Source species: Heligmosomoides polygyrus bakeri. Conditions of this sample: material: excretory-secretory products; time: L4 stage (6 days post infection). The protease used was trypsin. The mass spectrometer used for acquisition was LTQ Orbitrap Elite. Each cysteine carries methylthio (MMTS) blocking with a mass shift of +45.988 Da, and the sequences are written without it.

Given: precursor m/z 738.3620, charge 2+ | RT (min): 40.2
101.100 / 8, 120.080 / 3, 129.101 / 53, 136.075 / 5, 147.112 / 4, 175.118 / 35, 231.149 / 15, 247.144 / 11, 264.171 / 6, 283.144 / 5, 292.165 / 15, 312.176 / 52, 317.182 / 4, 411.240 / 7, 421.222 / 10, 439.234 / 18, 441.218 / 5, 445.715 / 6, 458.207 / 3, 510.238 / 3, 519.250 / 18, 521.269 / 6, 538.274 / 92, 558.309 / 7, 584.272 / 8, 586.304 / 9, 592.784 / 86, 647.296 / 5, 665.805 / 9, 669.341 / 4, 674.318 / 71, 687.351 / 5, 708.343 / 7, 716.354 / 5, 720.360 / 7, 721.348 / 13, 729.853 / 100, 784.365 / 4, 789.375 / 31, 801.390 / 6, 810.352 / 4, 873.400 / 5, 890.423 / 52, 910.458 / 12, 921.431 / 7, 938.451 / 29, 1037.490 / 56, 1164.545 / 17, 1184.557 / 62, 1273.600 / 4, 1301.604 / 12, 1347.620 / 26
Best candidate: KYFFTNHPEHR [0.99]
PTMs: none
Elemental formula: C69H94N20O17
Neutral mass: 1474.709 Da
Cleavage: one end was not made by the enzyme
Order not shown by the fragments: none
Peak labels:
175.118	y1 +R
312.176	y2 +H
441.218	y3 +E
538.274	y4 +P
789.375	y6 +NH
890.423	y7 +T
445.715	y7 2+
1037.490	y8 +F
519.250	y8 2+
1184.557	y9 +F
592.784	y9 2+
1347.620	y10 +Y
674.318	y10 2+
292.165	b2 +KY
439.234	b3 +F
586.304	b4 +F
687.351	b5 +T
801.390	b6 +N
938.451	b7 +H
1164.545	b9 +PE
1301.604	b10 +H
873.400	y7-NH3
510.238	y8-H2O 2+
584.272	y9-NH3 2+
665.805	y10-NH3 2+
421.222	b3-H2O
669.341	b5-H2O
784.365	b6-NH3
921.431	b7-NH3
264.171	a2
411.240	a3
558.309	a4
910.458	a7
729.853	prec-NH3 2+
458.207	int YFF
120.080	immonium F
136.075	immonium Y